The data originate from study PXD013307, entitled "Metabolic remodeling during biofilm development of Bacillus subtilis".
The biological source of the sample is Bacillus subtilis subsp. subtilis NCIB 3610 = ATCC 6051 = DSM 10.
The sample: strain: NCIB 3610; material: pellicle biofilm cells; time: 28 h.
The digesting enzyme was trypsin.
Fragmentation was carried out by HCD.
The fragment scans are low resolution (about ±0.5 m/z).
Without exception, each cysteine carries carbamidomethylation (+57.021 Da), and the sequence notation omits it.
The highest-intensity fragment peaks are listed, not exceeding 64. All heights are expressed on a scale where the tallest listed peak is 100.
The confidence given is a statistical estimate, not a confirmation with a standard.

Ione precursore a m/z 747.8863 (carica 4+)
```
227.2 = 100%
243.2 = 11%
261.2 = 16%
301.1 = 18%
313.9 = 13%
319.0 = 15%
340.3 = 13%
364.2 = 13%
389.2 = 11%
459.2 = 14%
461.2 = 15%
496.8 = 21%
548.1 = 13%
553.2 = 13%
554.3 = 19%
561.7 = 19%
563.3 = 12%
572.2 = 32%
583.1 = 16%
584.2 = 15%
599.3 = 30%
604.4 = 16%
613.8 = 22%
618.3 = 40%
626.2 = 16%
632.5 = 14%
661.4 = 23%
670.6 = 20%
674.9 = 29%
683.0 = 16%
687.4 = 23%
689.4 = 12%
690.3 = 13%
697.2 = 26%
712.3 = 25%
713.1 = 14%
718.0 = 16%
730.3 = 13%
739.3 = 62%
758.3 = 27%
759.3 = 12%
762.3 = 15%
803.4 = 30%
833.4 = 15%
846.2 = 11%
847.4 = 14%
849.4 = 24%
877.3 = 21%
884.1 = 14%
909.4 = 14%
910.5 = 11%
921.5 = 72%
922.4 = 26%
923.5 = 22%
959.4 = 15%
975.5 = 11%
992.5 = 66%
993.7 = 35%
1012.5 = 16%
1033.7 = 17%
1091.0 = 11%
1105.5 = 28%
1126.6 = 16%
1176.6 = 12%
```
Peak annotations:
261.2	y2 +NK
459.2	y3 +K[Butyryl]
572.2	y4 +L
687.4	y5 +D
758.3	y6 +A
921.5	y7 +Y
461.2	y7++
992.5	y8 +A
496.8	y8++
1105.5	y9 +I
1176.6	y10 +A
632.5	y11++ +S
712.3	y12++ +C
877.3	y15++ +DTI
1033.7	y18++ +PDT
227.2	b2 +IL
340.3	b3 +I
554.3	y4-H2O
718.0	b13-H2O++
759.3	y6 13C
922.4	y7 13C
Proposed peptide: ILIFGHQNPDTDTICSAIAYADLK[Butyryl]NK, moderate